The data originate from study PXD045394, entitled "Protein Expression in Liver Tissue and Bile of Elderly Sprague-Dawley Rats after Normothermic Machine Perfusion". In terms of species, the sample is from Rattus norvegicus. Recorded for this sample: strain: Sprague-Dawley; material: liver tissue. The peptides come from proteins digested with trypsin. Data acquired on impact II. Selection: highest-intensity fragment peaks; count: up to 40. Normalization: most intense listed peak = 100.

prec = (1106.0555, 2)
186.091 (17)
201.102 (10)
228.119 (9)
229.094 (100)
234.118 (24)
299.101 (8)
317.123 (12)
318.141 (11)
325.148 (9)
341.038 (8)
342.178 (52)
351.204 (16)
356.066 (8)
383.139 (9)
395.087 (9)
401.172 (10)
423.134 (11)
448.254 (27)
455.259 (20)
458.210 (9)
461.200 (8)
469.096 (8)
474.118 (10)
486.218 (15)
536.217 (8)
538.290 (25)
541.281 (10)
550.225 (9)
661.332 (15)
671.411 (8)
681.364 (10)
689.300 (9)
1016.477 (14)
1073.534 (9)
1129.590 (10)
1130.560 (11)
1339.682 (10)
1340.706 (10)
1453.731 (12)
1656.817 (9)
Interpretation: [Carbamyl]-GQILTMANPIIGNGGAPDTTAR
Estimated probability: 0.40
Measured neutral mass: 2210.096 Da
Identified fragments:
| m/z | ion |
|---|---|
| 201.10 | a2 |
| 229.09 | b2 |
| 325.15 | b3-NH3 |
| 342.18 | b3 |
| 448.25 | y4 |
| 455.26 | b4 |
| 486.22 | PDTTA internal |
| 538.29 | b5-H2O |
| 1016.48 | y11 |
| 1339.68 | y14 |
| 1453.73 | y15 |